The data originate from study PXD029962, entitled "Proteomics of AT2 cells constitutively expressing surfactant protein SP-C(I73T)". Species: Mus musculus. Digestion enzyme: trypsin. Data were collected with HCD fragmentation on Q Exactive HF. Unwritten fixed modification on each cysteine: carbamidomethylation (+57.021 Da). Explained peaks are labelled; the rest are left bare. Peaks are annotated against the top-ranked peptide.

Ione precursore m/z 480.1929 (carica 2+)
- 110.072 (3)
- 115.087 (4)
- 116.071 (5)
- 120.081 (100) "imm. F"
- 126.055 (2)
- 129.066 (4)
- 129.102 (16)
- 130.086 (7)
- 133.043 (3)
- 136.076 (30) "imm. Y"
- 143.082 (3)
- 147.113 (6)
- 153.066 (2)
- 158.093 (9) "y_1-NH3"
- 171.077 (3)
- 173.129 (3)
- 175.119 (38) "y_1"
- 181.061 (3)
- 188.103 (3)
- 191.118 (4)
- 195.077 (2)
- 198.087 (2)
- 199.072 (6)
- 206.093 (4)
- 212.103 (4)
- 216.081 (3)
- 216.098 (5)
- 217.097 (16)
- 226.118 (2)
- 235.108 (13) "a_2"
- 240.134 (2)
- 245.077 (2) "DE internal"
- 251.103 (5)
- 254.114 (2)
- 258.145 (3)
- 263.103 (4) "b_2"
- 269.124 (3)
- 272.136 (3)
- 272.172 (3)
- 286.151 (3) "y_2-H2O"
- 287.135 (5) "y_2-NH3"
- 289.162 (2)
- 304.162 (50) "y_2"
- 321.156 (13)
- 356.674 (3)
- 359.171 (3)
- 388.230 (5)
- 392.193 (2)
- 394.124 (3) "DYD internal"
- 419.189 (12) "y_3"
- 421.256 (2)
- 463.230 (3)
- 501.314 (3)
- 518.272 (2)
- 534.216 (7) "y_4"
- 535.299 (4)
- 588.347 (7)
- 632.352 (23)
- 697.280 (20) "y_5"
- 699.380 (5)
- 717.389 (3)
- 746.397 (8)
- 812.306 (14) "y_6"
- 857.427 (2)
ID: FDYDDER
Conf.: secure, 99%
Competing matches: n/a
Calculated mass: 958.3668 Da | Protein: Cytochrome P450 2F2 (Cyp2f2, P33267) | Position in protein: 188-194 | Order not shown by the fragments: none